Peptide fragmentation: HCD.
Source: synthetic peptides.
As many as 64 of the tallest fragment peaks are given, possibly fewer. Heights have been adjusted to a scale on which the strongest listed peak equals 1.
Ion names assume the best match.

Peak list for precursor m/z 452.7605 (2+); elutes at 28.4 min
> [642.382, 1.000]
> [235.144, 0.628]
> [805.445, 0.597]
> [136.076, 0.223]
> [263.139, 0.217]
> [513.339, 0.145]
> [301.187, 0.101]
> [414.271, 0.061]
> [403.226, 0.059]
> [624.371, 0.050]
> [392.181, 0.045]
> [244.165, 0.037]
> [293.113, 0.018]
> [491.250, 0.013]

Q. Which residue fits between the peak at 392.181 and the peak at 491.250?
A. The gap comes to 99.069. The residue that fits is valine (V), residue mass 99.068.

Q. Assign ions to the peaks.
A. {"244.165": "y2", "301.187": "y3", "414.271": "y4", "513.339": "y5", "642.382": "y6", "805.445": "y7", "403.226": "y7++", "263.139": "b2", "392.181": "b3", "491.250": "b4", "624.371": "y6-H2O", "235.144": "a2", "293.113": "internal-YE", "136.076": "imm Y"}

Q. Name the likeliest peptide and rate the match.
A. VYEVLGPK 99%

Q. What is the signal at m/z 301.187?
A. The annotation at m/z 301.187 is y3, which stands for the last 3 residues (GPK), charge 1+.

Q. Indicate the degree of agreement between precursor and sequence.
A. Expected m/z 452.7606; deviation -0.1 ppm.

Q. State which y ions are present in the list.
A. y2, y3, y4, y5, y6 and y7.

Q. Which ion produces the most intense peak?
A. m/z: 642.382 | Ion: y6 | Description: the last 6 residues (EVLGPK), charge 1+